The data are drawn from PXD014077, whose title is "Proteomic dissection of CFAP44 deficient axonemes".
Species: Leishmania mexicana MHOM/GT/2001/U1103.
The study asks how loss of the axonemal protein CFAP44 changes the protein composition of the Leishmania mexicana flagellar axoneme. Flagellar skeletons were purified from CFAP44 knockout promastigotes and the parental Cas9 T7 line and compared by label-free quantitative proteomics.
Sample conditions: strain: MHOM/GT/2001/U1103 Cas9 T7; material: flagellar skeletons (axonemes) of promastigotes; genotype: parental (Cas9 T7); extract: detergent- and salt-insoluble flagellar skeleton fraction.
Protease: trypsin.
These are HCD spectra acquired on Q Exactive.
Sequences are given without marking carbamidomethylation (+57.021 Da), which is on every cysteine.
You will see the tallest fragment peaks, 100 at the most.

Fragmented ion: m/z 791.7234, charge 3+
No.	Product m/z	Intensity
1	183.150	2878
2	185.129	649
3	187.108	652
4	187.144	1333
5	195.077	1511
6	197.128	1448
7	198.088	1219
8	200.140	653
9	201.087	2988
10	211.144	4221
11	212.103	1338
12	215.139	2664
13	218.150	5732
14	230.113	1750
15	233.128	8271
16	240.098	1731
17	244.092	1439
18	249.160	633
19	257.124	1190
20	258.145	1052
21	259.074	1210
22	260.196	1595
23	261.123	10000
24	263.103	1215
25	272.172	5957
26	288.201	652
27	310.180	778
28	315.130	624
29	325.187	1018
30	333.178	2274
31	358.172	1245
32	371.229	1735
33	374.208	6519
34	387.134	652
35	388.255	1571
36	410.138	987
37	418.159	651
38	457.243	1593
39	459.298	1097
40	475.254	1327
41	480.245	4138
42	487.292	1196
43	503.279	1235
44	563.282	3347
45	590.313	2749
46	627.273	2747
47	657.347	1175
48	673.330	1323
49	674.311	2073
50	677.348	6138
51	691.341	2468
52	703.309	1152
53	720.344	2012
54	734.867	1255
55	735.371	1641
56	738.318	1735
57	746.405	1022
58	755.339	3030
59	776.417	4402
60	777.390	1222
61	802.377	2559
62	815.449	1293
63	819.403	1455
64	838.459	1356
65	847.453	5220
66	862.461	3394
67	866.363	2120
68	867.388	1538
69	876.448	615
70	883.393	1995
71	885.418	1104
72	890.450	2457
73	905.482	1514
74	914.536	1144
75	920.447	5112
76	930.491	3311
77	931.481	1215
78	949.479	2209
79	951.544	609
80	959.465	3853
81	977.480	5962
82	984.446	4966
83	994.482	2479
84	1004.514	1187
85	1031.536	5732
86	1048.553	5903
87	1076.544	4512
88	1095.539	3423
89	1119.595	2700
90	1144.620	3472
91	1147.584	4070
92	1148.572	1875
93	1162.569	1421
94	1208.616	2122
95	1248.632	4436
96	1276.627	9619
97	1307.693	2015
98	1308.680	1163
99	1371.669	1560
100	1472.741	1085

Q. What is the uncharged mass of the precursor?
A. It is 2372.148 Da, since (m/z − 1.00728) × 3 gives that value.

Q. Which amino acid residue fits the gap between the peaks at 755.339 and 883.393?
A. gap=128.054; residue=glutamine (Q); residue mass=128.059

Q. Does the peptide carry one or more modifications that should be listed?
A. Yes. Reportable: oxidation on M17.

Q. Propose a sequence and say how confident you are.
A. GSQQYRGLSVAELTQQM[Oxidation]FDAK
P(correct): 99%

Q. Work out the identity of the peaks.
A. b12 (1276.627); b9 (977.480); a10 (1048.553); y2 (218.150); y8-CH4SO (920.447); y8 (984.446); b10 (1076.544); a12 (1248.632); y4 (480.245); b11 (1147.584); b9-H2O (959.465); y5-CH4SO (563.282); y6 (755.339); a11 (1119.595); y6-CH4SO (691.341); b8 (890.450); y3 (333.178); a9 (949.479); y7-NH3 (866.363); b6 (720.344); y7 (883.393); int LSVA (371.229); y6-NH3 (738.318); y7-CH4SO (819.403); y10-CH4SO (1162.569); int TQQ (358.172); b6-NH3 (703.309); b14-H2O (1472.741); int GLS (258.145); int M[Oxidation]FD (410.138); y2-H2O (200.140)
Likely also present: IPYLTM[Oxidation]AVSSDQLK/2 at m/z 791.42, with b2 (211.144); y2 (260.196); b3 (374.208); y3 (388.255); b4 (487.292); y4 (503.279); y5 (590.313); y6 (677.348); b6 (735.371); y7 (776.417); y8 (847.453); b8 (905.482); y9 (994.482); y10 (1095.539); y11 (1208.616)